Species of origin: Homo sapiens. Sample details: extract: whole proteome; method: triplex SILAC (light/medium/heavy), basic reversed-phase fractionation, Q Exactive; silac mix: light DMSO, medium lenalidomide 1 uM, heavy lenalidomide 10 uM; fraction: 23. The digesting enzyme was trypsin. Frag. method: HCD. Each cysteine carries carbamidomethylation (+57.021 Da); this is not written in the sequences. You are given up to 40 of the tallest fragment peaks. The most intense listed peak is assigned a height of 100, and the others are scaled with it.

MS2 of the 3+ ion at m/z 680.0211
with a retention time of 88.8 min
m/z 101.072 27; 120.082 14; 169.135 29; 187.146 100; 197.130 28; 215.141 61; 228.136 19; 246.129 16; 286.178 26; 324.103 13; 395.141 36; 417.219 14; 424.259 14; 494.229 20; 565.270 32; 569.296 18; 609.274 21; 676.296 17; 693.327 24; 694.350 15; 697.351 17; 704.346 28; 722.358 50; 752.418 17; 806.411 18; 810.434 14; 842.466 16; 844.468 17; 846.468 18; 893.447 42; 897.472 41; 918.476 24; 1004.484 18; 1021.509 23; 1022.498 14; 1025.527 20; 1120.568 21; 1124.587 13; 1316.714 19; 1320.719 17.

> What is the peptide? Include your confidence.
TLAYCIPVVQSLQAMESK
How sure: 0.99

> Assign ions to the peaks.
a2: 187.146
b2: 215.141
b6: 722.358
y8: 893.447
int AYC: 395.141
y5: 565.270
b6-18: 704.346
b2-18: 197.130
immonium Q: 101.072
b3: 286.178
y6: 693.327
b8: 918.476
y9: 1021.509
y10: 1120.568
b5: 609.274
y4: 494.229
y12: 1316.714
int VQ: 228.136
y9-17: 1004.484
y7: 806.411
y6-17: 676.296
int PVVQ: 424.259
int YC: 324.103

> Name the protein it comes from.
ATP-dependent DNA helicase DDX31 (DDX31, Q9H8H2), residues 282 to 299.

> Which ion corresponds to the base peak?
m/z 187.146, ion a2, the first 2 residues (TL), charge 1+, minus CO.

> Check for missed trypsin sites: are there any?
No site was missed.

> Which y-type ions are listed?
y4, y5, y6, y7, y8, y9, y10 and y12.